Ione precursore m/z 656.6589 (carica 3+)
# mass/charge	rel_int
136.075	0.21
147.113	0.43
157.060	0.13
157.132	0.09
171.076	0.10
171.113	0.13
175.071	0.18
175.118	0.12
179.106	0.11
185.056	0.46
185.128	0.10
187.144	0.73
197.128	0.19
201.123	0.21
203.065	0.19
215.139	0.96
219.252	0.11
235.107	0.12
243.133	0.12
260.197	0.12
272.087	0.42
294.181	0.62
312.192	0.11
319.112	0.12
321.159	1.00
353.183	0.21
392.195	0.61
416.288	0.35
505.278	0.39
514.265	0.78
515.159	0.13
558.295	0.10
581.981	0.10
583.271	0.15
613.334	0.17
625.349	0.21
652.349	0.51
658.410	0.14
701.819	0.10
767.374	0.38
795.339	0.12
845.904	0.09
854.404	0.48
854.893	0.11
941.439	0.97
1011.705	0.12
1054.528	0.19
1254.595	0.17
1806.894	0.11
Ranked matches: {"DSSPTLLEALSSDFLAC[+71.0371]K": "90%"}
Elemental formula: C85H138N20O31S | Calculated monoisotopic mass: 1966.9558 Da | Precursor error: -0.5 ppm | Backbone bonds with an ion: 11 of 17 | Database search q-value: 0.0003 | Protein: E3 ubiquitin-protein ligase TRIM56 (Trim56, A0A0R4J0Q6) | Protein positions: 5-22 | Taxon: Mus musculus | Neutral mass: 1966.955 Da
Fragment matches:
| m/z | ion |
|---|---|
| 321.159 | y2 |
| 941.439 | y8 |
| 215.139 | int(TL) |
| 187.144 | int(TL-CO) |
| 294.181 | int(PTL-H2O) |
| 392.195 | y3 |
| 652.349 | y5 |
| 854.404 | y7 |
| 185.056 | b2-H2O |
| 147.113 | y1 |
| 272.087 | b3-H2O |
| 505.278 | y4 |
| 767.374 | y6 |
| 201.123 | int(LS) |
| 197.128 | int(TL-H2O) |
| 1054.528 | y9 |
| 203.065 | b2 |
| 175.071 | a2 |
| 1254.595 | y11 |
| 583.271 | b6-H2O |
| 243.133 | int(LE) |
| 312.192 | int(PTL) |
| 185.128 | int(AL) |
| 157.132 | int(AL-CO) |

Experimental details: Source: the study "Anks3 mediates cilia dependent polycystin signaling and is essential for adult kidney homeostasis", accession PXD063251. Sample source (organism): Mus musculus. The study asks how Anks3 mediates cilia-dependent polycystin signaling in the kidney. Anks3 was immunoprecipitated from primary kidney cell cultures of an inducible Pkd1 conditional mouse line, with (Pkd1 knockout) or without (wild type) in vitro doxycycline induction, three mice each. The Anks3 interactors and phosphorylation changes were compared by label-free proteomics. Sample details: strain: Pkd1 flox/flox; Pax8rtTA; TetOCre; material: primary kidney cell culture; extract: anti-Anks3 immunoprecipitate, 75 kDa gel band. Proteins were digested with trypsin. The experiment used Q Exactive Plus as its mass spectrometer.